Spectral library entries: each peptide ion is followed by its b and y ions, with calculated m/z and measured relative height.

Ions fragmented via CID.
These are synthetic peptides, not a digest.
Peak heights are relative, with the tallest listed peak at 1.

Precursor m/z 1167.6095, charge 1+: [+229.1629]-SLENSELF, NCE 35
430.286,0.05 [b2]
559.329,0.18 [b3]
673.372,0.17 [b4]
760.404,0.18 [b5]
889.446,1.00 [b6]
1002.531,0.93 [b7]

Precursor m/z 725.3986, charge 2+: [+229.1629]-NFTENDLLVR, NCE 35
274.187,0.02 [y2]
344.213,0.12 [b1]
387.271,0.03 [y3]
491.282,0.11 [b2]
500.355,0.93 [y4]
592.329,0.10 [b3]
615.382,0.03 [y5]
729.425,0.03 [y6]
835.415,0.06 [b5]
858.468,0.06 [y7]
950.442,1.00 [b6]
959.516,0.14 [y8]
1063.526,0.17 [b7]
1106.584,0.12 [y9]
1176.610,0.18 [b8]
1275.678,0.13 [b9]

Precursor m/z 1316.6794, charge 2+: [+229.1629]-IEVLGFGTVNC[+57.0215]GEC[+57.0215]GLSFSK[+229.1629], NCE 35
376.276,0.08 [y1]
463.308,0.27 [y2]
472.297,0.96 [b2]
571.365,0.93 [b3]
610.376,0.24 [y3]
684.449,1.00 [b4]
687.323,0.01 [y10^2]
697.408,0.65 [y4]
741.471,0.91 [b5]
744.345,0.01 [y11^2]
810.492,0.13 [y5]
844.403,0.02 [y13^2]
867.514,0.38 [y6]
872.913,0.02 [y14^2]
888.539,0.74 [b6]
945.561,0.42 [b7]
946.448,0.26 [y15^2]
974.958,0.02 [y16^2]
1027.544,0.68 [y7]
1031.500,0.04 [y17^2]
1046.608,0.42 [b8]
1081.035,0.01 [y18^2]
1145.677,0.32 [b9]
1156.587,0.16 [y8]
1213.608,0.55 [y9]
1259.720,0.33 [b10]
1373.639,0.43 [y10]
1419.750,0.14 [b11]
1476.772,0.07 [b12]
1487.682,0.97 [y11]
1586.750,0.32 [y12]
1605.814,0.28 [b13]
1687.798,0.18 [y13]
1744.820,0.65 [y14]
1765.845,0.07 [b14]
1822.867,0.05 [b15]
1891.888,0.18 [y15]
1935.951,0.12 [b16]
1948.909,0.52 [y16]

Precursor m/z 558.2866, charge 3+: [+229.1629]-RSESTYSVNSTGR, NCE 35
175.119,0.07 [y1]
193.639,0.04 [b1^2]
232.140,0.03 [y2]
237.155,0.03 [b2^2]
301.677,0.20 [b3^2]
317.169,0.03 [y6^2]
333.188,0.08 [y3]
345.193,0.11 [b4^2]
360.685,0.02 [y7^2]
386.271,0.08 [b1]
395.716,0.12 [b5^2]
420.220,0.26 [y4]
442.217,0.04 [y8^2]
473.303,0.07 [b2]
477.248,0.27 [b6^2]
492.741,0.06 [y9^2]
520.764,0.67 [b7^2]
534.263,1.00 [y5]
536.257,0.90 [y10^2]
570.298,0.13 [b8^2]
600.778,0.03 [y11^2]
602.346,0.03 [b3]
627.320,0.29 [b9^2]
633.331,0.28 [y6]
644.294,0.03 [y12^2]
670.836,0.13 [b10^2]
689.378,0.03 [b4]
720.363,0.43 [y7]
721.360,0.25 [b11^2]
749.870,0.15 [b12^2]
790.426,0.04 [b5]
883.427,0.14 [y8]
953.489,0.04 [b6]
984.474,0.06 [y9]
1040.521,0.04 [b7]
1071.506,0.09 [y10]
1139.589,0.02 [b8]
1200.549,0.02 [y11]